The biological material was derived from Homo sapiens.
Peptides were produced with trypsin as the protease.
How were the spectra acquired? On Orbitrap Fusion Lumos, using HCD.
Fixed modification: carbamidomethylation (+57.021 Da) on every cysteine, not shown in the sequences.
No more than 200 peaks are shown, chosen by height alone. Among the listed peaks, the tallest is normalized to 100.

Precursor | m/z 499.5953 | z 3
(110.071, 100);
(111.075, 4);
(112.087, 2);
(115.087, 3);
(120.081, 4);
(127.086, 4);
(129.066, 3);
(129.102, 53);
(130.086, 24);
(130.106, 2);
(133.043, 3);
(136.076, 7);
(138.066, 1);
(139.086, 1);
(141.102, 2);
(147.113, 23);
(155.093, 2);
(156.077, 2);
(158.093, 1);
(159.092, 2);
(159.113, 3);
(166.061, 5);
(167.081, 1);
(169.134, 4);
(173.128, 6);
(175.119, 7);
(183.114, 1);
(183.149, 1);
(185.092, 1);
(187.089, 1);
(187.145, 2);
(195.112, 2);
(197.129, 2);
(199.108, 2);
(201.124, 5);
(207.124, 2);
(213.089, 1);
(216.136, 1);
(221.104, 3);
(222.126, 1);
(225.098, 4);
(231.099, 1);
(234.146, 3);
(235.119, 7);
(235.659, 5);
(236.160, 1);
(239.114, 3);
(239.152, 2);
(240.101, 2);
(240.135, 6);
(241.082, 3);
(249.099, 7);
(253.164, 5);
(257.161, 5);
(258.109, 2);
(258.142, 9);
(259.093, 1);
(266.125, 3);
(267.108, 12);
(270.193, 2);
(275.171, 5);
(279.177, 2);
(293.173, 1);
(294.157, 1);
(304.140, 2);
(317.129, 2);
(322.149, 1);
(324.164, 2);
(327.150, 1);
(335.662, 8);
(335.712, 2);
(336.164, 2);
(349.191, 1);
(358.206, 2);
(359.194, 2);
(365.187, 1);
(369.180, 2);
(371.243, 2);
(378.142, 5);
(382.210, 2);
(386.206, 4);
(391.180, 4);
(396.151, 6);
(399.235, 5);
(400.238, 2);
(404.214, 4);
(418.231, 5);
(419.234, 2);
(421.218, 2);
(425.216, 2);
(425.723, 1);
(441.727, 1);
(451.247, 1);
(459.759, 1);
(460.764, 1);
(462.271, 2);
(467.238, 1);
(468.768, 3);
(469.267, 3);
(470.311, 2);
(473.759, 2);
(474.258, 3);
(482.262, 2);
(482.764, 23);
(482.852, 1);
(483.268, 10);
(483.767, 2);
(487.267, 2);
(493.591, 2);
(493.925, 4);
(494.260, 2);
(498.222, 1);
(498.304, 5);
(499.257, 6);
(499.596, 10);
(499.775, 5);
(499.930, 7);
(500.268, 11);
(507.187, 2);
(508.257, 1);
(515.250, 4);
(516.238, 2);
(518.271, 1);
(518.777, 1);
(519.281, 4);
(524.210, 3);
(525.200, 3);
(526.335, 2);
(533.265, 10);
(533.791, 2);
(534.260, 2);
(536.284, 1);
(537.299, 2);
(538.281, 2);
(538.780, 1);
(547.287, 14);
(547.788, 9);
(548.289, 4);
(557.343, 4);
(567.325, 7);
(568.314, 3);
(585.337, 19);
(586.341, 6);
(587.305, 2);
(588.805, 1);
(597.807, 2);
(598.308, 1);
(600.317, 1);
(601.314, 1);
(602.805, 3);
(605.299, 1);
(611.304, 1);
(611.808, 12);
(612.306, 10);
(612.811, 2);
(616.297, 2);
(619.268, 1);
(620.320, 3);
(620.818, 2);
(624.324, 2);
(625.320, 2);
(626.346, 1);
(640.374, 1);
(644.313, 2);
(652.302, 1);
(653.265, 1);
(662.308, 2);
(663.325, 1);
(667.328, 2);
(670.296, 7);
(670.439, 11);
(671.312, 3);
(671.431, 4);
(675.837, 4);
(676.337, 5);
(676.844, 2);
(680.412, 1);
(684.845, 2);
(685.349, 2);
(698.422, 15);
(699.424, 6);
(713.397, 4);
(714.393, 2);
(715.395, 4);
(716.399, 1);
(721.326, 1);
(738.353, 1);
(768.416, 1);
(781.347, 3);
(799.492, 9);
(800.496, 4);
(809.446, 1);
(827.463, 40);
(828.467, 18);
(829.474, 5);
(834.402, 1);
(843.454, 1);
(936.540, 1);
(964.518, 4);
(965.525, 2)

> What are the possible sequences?
LREVSLEHEEQK - firm, 99%

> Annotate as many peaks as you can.
H immonium (110.07), H immonium isotope (111.08), R-NH3 immonium (112.09), b2-NH3++ (127.09), y1-H2O (129.10), y1-NH3 (130.09), y1-H2O isotope (130.11), y1 (147.11), int(SL-CO) (173.13), int(SL-H2O) (183.11), int(SL) (201.12), int(EE-CO) (231.10), int(EH-CO) (239.11), int(EE-H2O) (241.08), int(EH-H2O) (249.10), b2-NH3 (253.16), y2-H2O (257.16), int(EQ) (258.11), y2-NH3 (258.14), int(EE) (259.09), int(EH) (267.11), b2 (270.19), y2 (275.17), b5++ (293.17), y5-NH3++ (327.15), y5++ (335.66), y5++ isotope (336.16), a3 (371.24), int(EHE-H2O) (378.14), b3-NH3 (382.21), y3-H2O (386.21), y6-H2O++ (391.18), int(EHE) (396.15), b3 (399.24), b3 isotope (400.24), y3 (404.21), b8-H2O++ (473.76), b8++ (482.76), b8++ isotope (483.27), b8++ 2nd isotope (483.77), parent-H2O+++ (493.59), parent-NH3+++ (493.93), parent-NH3+++ isotope (494.26), parent+++ (499.60), parent+++ isotope (499.93), parent+++ 2nd isotope (500.27), y4-H2O (515.25), int(HEEQ) (524.21), b9-H2O++ (538.28), b9-H2O++ isotope (538.78), b9++ (547.29), b9++ isotope (547.79), b9++ 2nd isotope (548.29), a5 (557.34), b5-H2O (567.33), b5-NH3 (568.31), b5 (585.34), b5 isotope (586.34), b10-H2O++ (602.81), y10-H2O++ (605.30), b10++ (611.81), b10++ isotope (612.31), b10++ 2nd isotope (612.81), y5-H2O (652.30), b11-NH3++ (667.33), b11++ (675.84), b11++ isotope (676.34), b11++ 2nd isotope (676.84), b6-H2O (680.41), b6 (698.42), b6 isotope (699.42), y6-H2O (781.35), b7-H2O (809.45), b7 (827.46), b7 isotope (828.47), b7 2nd isotope (829.47), b8 (964.52), b8 isotope (965.53)